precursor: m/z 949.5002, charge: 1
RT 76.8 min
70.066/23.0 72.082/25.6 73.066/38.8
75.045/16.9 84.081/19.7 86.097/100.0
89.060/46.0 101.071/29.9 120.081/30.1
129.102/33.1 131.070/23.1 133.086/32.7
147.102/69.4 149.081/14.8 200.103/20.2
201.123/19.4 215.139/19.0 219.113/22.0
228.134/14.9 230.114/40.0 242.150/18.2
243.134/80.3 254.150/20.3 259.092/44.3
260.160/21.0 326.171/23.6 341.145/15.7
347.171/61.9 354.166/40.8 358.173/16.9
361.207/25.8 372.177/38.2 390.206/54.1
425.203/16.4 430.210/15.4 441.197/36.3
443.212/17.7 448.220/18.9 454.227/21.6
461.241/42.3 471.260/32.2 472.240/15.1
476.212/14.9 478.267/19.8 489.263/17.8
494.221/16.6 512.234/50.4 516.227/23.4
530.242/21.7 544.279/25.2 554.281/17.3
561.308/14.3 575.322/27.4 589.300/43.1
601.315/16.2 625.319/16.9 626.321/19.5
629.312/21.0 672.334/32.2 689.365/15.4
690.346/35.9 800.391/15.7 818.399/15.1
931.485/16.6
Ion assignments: 260.160 y2, 361.207 y3, 489.263 y4, 243.134 b2, 390.206 b3, 461.241 b4, 589.300 b5, 690.346 b6, 818.399 b7, 242.150 y2-H2O, 471.260 y4-H2O, 472.240 y4-NH3, 689.365 y6-H2O, 672.334 b6-H2O, 800.391 b7-H2O, 215.139 a2, 561.308 a5, 931.485 precursor-H2O, 347.171 internal FAQ, 358.173 internal QTQ, 448.220 internal FAQT, 476.212 internal EFAQ, 86.097 imm(L/I), 101.071 imm(Q), 120.081 imm(F)
Best hit: LEFAQTQL, 99%
PTMs: none | Chemical formula: C43H68N10O14 | Calculated monoisotopic mass: 948.4916 Da | Precursor error: +1.3 ppm | Cleavages seen: 6 of 7 | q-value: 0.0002 | Species: Homo sapiens | Measured neutral mass: 948.493 Da | Residues the ladder does not order: L1-E2

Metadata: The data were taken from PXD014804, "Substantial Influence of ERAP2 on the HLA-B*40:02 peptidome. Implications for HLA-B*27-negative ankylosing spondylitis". The sample derives from Homo sapiens. Recorded for this sample: strain: HMy2.C1R transfected with HLA-B*40:02; material: B lymphoblastoid cells; extract: HLA class I-bound peptides (W6/32 immunoaffinity, acid elution). The analysis was done without digesting the sample with a protease. Mass spectrometer: Q Exactive. Fragmentation method: HCD.